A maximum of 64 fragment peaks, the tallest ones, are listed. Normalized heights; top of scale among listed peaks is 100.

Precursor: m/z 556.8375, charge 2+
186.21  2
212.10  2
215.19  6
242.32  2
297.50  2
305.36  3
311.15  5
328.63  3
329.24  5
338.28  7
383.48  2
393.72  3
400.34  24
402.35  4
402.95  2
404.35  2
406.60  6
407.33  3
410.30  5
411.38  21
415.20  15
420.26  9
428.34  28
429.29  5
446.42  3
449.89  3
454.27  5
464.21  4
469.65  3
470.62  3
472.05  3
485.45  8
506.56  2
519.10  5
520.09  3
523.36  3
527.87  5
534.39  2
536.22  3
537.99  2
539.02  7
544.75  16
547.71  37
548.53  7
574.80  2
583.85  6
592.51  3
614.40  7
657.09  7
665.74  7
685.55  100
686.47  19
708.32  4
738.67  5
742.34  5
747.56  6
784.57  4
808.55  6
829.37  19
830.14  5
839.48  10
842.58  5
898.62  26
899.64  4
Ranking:
- LTNVPIAVGTK (0.99)
PTMs: none
Chemical formula: C50H89N13O15
Precursor mass error: +0.3 ppm
Share of listed intensity explained: 56%
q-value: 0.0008
Taxon: Serendipita vermifera
Annotation: y7 685.55, parent-18(2+) 547.71, b4 428.34, y9 898.62, a4 400.34, b4-17 411.38, y7 13C 686.47, b2 215.19, b8 808.55, b3 329.24, b4 13C 429.29, b3-18 311.15, b4-18 410.30, y8 784.57, y9 13C 899.64, y3 305.36, y4 404.35

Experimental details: Organism: Serendipita vermifera MAFF 305830. Experimental condition: method: 2D LC-MS/MS, LTQ Orbitrap. For digestion, trypsin was used. Fragments were measured at unit resolution, so match them within 0.5 m/z.